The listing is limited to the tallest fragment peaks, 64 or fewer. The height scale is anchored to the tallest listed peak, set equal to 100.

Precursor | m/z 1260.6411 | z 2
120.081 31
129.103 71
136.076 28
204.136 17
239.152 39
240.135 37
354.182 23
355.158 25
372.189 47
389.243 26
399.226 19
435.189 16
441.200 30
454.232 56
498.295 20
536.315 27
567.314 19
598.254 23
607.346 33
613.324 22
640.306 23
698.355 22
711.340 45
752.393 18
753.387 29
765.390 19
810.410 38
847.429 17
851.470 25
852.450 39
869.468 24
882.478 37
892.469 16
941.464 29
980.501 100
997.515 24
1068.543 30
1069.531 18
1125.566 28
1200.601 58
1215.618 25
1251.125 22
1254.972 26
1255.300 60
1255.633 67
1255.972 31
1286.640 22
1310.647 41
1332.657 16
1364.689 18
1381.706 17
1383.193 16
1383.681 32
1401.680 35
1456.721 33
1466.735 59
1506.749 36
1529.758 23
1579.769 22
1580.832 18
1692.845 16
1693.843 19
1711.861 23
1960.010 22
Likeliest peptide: AAYEYLVMLGVNAGQLEMISYGK
Estimated confidence: 0.99
Runners-up: none in contention
Calculated monoisotopic mass: 2519.2440 Da; Share of listed intensity explained: 28%; Backbone bonds with an ion: 12 of 22; Organism: Nitratidesulfovibrio vulgaris; Residues whose order the peaks leave open: A1-E4, M8-L9, G10-V11, N12-A13, Q15-E17, S20-Y21, G22-K23
Annotation: {"y1-H2O": 129.103, "y14": 1466.735, "y4": 454.232, "b6": 711.340, "y12": 1310.647, "b7": 810.410, "y9": 1068.543, "y10": 1125.566, "imm Y": 136.076, "b5": 598.254, "y6": 698.355, "y16-H2O 13C": 1693.843, "y5": 567.314, "y2": 204.136, "y16-NH3++": 847.429, "y16-H2O": 1692.845, "b4": 435.189}
Probably co-isolated: QKDPSTLVFTYTPVEDPAVYKDAFADFQAFLEK (3+), giving b3 372.189, y3 389.243, y5 607.346, y7 882.478, y11 1286.640, b12 1381.706, y12 1401.680

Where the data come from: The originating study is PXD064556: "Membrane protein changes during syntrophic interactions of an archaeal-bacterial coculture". Species listed for the study: Nitratidesulfovibrio vulgaris str. Hildenborough and Methanococcus maripaludis S2. Experimental condition: material: whole cells; medium: CCMA medium, anaerobic, 37 °C; time: stationary phase. The enzyme used for digestion was trypsin. Spectra were recorded on Orbitrap Exploris 480 using HCD fragmentation.